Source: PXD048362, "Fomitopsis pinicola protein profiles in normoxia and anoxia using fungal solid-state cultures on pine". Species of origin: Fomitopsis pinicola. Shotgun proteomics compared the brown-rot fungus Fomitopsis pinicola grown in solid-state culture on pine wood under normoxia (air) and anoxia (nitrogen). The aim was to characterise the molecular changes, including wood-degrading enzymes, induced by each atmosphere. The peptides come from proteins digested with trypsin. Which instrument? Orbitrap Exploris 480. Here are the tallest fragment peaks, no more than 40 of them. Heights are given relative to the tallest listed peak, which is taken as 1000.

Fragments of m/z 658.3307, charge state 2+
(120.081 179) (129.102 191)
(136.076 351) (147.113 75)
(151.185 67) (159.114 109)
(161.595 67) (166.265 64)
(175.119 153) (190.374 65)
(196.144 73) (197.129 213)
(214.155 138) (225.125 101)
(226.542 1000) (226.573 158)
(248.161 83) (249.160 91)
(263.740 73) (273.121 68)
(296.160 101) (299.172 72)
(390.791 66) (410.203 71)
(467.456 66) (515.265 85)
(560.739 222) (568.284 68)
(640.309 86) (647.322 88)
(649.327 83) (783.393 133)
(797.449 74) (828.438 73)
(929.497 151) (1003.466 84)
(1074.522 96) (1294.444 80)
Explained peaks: y(1) = 147.113, y(2) = 248.161, y(7) = 783.393, y(9) = 1003.466, y(10) = 1074.522, y(1)-H2O = 129.102, b(2)-NH3 = 225.125, b(3)-NH3 = 296.160, b(5)-H2O = 515.265, a(2) = 214.155, precursor-H2O 2+ = 649.327, imm(Y) = 136.076
Assignment: QLAGYSLDGYTK (highly likely)
Formula: C59H90N14O20
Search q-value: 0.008
Order taken from the database: Q1-L2, G4-Y5, S6-Y10